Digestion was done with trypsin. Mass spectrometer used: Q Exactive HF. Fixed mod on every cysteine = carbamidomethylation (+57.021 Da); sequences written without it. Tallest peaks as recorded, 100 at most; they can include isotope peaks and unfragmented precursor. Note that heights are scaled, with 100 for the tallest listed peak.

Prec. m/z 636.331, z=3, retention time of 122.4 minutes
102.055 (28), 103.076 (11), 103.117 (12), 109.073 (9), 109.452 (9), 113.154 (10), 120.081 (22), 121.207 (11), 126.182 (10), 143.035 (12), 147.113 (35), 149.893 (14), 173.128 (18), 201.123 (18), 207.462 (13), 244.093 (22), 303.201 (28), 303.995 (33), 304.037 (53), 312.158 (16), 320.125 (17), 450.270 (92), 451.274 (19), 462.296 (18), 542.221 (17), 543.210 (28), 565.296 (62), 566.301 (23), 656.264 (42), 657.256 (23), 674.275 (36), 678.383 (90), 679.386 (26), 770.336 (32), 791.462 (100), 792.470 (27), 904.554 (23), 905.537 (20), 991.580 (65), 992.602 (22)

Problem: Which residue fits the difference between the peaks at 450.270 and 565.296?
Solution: Taking the difference yields 115.026, in agreement with aspartate (D), residue mass 115.027.

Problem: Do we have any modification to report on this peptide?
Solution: No, nothing to report.

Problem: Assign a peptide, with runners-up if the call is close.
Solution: QTSNENLESLLLDFGVK
Confidence in the match: 99%

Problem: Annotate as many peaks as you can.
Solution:
  147.113 y1
  303.201 y3
  450.270 y4
  565.296 y5
  678.383 y6
  791.462 y7
  904.554 y8
  991.580 y9
  674.275 b6
  542.221 b5-H2O
  543.210 b5-NH3
  656.264 b6-H2O
  657.256 b6-NH3
  770.336 b7-NH3
  173.128 int SL-CO
  201.123 int SL
  244.093 int NE
  320.125 int DFG
  102.055 imm. E
  120.081 imm. F
  451.274 y4 13C
  566.301 y5 13C
  679.386 y6 13C
  792.470 y7 13C

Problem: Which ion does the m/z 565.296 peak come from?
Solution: m/z 565.296 represents y5, namely the last 5 residues (DFGVK), charge 1+.